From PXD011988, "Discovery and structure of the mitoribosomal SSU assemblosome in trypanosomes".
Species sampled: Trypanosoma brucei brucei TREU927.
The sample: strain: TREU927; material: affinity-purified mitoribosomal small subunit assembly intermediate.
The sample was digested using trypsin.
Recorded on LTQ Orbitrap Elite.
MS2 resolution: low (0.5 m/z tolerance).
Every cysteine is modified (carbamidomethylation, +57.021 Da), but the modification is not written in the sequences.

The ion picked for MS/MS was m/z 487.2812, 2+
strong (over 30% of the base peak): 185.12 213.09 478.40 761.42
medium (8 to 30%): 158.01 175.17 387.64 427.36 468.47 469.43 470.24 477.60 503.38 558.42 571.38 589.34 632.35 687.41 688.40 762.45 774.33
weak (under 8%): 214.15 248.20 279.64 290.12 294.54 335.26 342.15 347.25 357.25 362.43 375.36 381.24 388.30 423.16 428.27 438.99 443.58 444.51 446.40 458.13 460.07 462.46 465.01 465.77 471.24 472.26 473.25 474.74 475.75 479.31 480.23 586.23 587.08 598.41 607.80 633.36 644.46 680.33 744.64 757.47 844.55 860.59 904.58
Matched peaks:
| m/z | ion |
|---|---|
| 248.20 | y2 +TK |
| 347.25 | y3 +V |
| 503.38 | y5 +GV |
| 632.35 | y6 +E |
| 761.42 | y7 +E |
| 381.24 | y7(2+) |
| 213.09 | b2 +LV |
| 342.15 | b3 +E |
| 185.12 | a2 |
| 478.40 | precursor-18(2+) |
| 633.36 | y6 isotope |
| 762.45 | y7 isotope |
Best hit: LVEEGVVTK, probability 99%
Chemical formula: C43H76N10O15; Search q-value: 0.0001; Observed mass: 972.548 Da; Residues whose order the peaks leave open: L1-V2, G5-V6, T8-K9